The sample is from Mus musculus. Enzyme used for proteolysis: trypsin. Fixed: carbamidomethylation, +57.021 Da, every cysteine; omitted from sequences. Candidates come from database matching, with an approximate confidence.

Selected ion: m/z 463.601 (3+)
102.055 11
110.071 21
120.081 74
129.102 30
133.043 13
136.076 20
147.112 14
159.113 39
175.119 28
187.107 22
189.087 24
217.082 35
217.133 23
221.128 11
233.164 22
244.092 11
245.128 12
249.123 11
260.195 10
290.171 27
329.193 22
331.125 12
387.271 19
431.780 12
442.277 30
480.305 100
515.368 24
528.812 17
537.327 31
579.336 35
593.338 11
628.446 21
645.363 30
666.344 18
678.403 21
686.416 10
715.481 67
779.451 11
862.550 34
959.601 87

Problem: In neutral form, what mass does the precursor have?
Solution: 1387.781 Da, which is the difference m/z − 1.00728 multiplied by 3.

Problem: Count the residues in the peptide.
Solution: Length: 12 residues.

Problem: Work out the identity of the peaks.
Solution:
m/z 480.305: y(8) 2+
m/z 959.601: y(8)
m/z 120.081: immonium F
m/z 715.481: y(6)
m/z 159.113: a(2)
m/z 217.082: int(SE)
m/z 862.550: y(7)
m/z 537.327: y(9) 2+
m/z 645.363: y(11) 2+
m/z 175.119: y(1)
m/z 515.368: y(4)
m/z 189.087: int(SE-CO)
m/z 217.133: int(PF-CO)
m/z 187.107: b(2)
m/z 628.446: y(5)
m/z 387.271: y(3)
m/z 528.812: y(9)-NH3 2+
m/z 245.128: int(PF)
m/z 331.125: int(SEN)
m/z 431.780: y(7) 2+
m/z 102.055: immonium E
m/z 244.092: int(EN)
m/z 593.338: y(10)-NH3 2+

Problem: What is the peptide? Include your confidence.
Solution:
  VSENPFSIKVIR (prob. 99%)

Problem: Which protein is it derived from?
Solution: Sucrase-isomaltase, intestinal (Sis, F8VQM5), residues 184 to 195.

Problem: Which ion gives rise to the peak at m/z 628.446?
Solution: m/z 628.446 is due to y(5), that is, the last 5 residues (IKVIR), charge 1+.

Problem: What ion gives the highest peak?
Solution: The ion y(8) 2+ gives the peak at m/z 480.305; it corresponds to the last 8 residues (PFSIKVIR), charge 2+.

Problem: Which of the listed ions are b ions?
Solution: b2.